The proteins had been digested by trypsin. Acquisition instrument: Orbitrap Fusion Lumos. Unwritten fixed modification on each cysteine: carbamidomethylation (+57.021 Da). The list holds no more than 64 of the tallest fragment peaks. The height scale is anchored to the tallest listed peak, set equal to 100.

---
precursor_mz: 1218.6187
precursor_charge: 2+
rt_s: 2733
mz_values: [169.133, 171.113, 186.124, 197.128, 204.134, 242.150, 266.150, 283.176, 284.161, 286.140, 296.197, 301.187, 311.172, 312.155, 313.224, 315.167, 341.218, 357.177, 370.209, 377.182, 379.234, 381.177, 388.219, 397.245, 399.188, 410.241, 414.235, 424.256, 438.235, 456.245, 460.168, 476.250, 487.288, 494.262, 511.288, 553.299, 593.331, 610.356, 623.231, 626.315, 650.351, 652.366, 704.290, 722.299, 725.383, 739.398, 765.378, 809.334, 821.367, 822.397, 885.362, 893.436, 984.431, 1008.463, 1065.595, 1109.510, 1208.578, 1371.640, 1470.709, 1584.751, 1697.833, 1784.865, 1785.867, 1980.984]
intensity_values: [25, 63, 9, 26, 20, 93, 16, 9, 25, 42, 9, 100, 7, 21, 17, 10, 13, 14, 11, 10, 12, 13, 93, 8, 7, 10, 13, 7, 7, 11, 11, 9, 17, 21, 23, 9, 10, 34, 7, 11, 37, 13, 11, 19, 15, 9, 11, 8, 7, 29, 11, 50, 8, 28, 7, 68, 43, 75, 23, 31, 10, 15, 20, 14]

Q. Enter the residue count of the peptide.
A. It has 24 residues.

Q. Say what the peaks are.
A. internal-PV-28 169.13; b2 171.11; y2-18 186.12; internal-PV 197.13; y2 204.13; b3 242.15; y3-18 283.18; y3-17 284.16; internal-AVD 286.14; y3 301.19; internal-VDP 312.16; a4 313.22; internal-SLN 315.17; b4 341.22; y4-18 370.21; internal-NVY 377.18; y4 388.22; internal-PVSL 397.25; internal-DPVS 399.19; internal-VSLN 414.24; b5-18 438.24; b5 456.25; internal-NVYV 476.25; y5 487.29; internal-PVSLN 511.29; b6 553.30; internal-PVSLNV 610.36; y6 650.35; b7 652.37; b8 739.40; y7 765.38; y8 822.40; y9 893.44; y10 1008.46; b11 1065.60; y11 1109.51; y12 1208.58; y13 1371.64; y14 1470.71; y15 1584.75; y16 1697.83; y17 1784.87; y17 13C 1785.87; y19 1980.98

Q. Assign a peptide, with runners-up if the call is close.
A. GIAVDPVSLNVYVTDAGDYVSPGK
Assignment confidence: confident, 99%

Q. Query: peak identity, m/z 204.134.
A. That's y2 at m/z 204.134, in other words the last 2 residues (GK), charge 1+.

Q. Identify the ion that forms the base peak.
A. The peak at m/z 301.187 belongs to y3, i.e. the last 3 residues (PGK), charge 1+.